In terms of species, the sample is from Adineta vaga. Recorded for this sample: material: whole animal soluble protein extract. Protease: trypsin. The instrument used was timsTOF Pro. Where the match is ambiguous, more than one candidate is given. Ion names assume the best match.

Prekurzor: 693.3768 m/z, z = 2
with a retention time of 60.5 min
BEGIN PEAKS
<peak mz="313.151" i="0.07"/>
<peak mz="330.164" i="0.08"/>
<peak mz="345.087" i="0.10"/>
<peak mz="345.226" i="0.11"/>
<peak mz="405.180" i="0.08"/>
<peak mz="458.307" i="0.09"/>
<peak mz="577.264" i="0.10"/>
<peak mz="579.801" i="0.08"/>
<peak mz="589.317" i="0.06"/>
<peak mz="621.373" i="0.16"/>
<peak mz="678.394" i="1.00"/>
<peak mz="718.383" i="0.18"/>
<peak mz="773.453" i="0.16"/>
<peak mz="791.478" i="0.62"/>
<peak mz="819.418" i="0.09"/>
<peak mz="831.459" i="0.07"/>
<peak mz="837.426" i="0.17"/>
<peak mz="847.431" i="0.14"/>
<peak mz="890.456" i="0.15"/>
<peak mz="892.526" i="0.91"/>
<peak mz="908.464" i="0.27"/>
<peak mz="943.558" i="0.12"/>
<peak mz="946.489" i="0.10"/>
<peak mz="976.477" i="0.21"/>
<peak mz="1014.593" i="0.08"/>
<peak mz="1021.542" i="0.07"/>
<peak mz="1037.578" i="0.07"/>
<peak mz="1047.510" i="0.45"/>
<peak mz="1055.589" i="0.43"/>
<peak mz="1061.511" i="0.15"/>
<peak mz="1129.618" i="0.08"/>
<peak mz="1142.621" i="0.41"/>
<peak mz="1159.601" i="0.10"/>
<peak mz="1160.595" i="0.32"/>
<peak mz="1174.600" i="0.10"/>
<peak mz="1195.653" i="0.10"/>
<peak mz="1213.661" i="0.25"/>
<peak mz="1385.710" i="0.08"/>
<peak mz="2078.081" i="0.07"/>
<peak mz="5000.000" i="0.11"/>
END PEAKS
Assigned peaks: 678.394 (y6); 892.526 (y8); 791.478 (y7); 1055.589 (y9); 1142.621 (y10); 1213.661 (y11); 621.373 (y5); 345.226 (y3); 577.264 (b6-18); 1195.653 (y11-18); 458.307 (y4); 1037.578 (y9-18); 313.151 (b4-18)
First choice: TAASYTLGYIGIR - 99%
Elemental formula: C63H100N16O19
Intensity explained: 54%
Bond coverage: 9 of 12